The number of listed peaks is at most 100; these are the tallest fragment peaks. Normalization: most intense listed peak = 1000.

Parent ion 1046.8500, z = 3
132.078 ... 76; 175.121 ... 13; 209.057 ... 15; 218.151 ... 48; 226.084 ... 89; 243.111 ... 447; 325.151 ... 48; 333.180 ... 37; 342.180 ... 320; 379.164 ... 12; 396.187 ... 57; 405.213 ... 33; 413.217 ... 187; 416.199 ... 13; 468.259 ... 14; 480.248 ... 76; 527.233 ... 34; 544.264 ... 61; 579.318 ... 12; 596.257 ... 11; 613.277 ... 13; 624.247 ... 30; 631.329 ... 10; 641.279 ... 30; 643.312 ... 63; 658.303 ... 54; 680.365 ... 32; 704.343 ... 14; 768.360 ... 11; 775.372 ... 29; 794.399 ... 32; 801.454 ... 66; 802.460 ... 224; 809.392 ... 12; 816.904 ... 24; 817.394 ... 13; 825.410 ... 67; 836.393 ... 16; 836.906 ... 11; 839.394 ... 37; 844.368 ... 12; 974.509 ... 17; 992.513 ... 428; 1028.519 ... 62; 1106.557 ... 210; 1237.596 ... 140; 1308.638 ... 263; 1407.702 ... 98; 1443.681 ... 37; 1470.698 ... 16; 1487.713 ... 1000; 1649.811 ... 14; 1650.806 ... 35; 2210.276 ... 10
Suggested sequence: AFTDTERLIGDAAKNQVAMNPTNTVFDAK
P(correct): 90%
Observed mass: 3137.528 Da
Order not shown by the fragments: A1-K14, N15-Q16, P21-N23, A28-K29
Labelled peaks:
243.11 → int(NQ)
992.51 → y9
342.18 → int(NQV)
1308.64 → y12
1106.56 → y10
413.22 → int(NQVA)
1237.60 → y11
1407.70 → y13
480.25 → y4
825.41 → y15++
218.15 → y2
333.18 → y3
680.37 → y6
974.51 → y9-H2O
1649.81 → y15
416.20 → int(VAMN)
579.32 → y5

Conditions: The sample originates from Homo sapiens. Fragmentation was carried out by HCD.